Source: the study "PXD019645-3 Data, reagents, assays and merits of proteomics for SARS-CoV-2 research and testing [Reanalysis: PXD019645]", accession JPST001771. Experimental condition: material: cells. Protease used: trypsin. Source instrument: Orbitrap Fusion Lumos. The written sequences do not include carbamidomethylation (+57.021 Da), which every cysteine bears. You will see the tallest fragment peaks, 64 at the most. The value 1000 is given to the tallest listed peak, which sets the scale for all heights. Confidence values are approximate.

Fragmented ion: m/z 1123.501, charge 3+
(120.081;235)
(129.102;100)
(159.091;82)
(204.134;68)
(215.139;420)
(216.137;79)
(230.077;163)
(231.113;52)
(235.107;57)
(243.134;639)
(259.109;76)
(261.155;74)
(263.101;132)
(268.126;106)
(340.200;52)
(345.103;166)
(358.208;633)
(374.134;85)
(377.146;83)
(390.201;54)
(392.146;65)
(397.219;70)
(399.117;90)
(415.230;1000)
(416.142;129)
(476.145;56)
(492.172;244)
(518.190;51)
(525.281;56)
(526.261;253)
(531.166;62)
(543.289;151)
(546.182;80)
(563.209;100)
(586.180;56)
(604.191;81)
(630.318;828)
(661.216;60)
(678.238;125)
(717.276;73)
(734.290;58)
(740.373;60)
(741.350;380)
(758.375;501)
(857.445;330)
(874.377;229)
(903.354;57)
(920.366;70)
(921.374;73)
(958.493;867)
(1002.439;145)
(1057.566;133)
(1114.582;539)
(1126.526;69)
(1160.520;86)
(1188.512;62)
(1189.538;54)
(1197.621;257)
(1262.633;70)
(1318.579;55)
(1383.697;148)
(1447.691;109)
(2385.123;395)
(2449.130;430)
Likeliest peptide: IEFDNDADPTSESKEDQWM[+15.9949]GVTVQSQGPGGK - 98%
PTMs: oxidation on M19
Neutral mass: 3367.481 Da
Peak labels:
y5: 415.230
y10: 958.493
y7: 630.318
b2: 243.134
y4: 358.208
y12: 1114.582
y8: 758.375
y23: 2449.130
a2: 215.139
y23-CH4SO: 2385.123
y8-NH3: 741.350
y9: 857.445
y13-CH4SO: 1197.621
y6-NH3: 526.261
int(FDND): 492.172
imm F: 120.081
int(DND): 345.103
int(DN): 230.077
y6: 543.289
y14-CH4SO: 1383.697
y11: 1057.566
int(FD): 263.101
int(DNDA): 416.142
y14: 1447.691
y1-H2O: 129.102
int(EFD-H2O): 374.134
int(FDN): 377.146
imm W: 159.091
y3: 261.155
b6-NH3: 717.276
b8 isotope: 921.374
b8: 920.366
y2: 204.134
int(EFD): 392.146
y8-H2O: 740.373
b6: 734.290
int(FD-CO): 235.107
b3: 390.201
y4-H2O: 340.200